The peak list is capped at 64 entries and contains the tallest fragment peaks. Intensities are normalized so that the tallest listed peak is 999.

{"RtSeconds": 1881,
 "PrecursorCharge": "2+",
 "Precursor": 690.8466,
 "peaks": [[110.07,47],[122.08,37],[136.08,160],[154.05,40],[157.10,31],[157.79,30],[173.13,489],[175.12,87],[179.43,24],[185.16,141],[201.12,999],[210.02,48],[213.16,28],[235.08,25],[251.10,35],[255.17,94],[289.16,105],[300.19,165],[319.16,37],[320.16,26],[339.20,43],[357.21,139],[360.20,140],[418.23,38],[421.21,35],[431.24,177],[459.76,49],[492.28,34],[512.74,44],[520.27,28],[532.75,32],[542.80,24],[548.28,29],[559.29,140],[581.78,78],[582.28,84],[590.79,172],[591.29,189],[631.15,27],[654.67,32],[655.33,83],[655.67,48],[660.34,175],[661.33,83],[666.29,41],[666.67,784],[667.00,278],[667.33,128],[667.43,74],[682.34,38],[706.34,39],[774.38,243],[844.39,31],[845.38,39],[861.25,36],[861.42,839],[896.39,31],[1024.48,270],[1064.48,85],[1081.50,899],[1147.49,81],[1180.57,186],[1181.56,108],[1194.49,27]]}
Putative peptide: SLVGYSNTQAANR (very strong)
PTMs: none
Precursor error: -0.5 ppm
Matched intensity: 71%
Bond coverage: 11 of 12
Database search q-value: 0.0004
Protein match: Phycobilisome 8.9 kDa linker polypeptide, phycocyanin-associated, rod (cpcD, P73202)
Location: 6-18
Protein's organism: Synechocystis sp.
Observed mass: 1379.679 Da
Order taken from the database: S1-L2
Peak assignments: 175.12 = y1, 289.16 = y2, 360.20 = y3, 431.24 = y4, 559.29 = y5, 660.34 = y6, 774.38 = y7, 861.42 = y8, 1024.48 = y9, 512.74 = y9 2+, 1081.50 = y10, 1180.57 = y11, 590.79 = y11 2+, 201.12 = b2, 300.19 = b3, 357.21 = b4, 520.27 = b5, 844.39 = y8-NH3, 1064.48 = y10-NH3, 581.78 = y11-H2O 2+, 582.28 = y11-NH3 2+, 339.20 = b4-H2O, 173.13 = a2, 492.28 = a5, 157.10 = internal VG, 185.16 = internal LV-CO, 213.16 = internal LV, 251.10 = internal YS, 320.16 = internal VGY, 136.08 = imm Y, 591.29 = y11 2+ iso1

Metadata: This sample is of Synechocystis sp. PCC 6803 substr. GT-S origin. Conditions of this sample: treatment: BS3 chemical cross-linking. The digesting enzyme was trypsin. Tandem mass spectra were obtained on Q Exactive HF.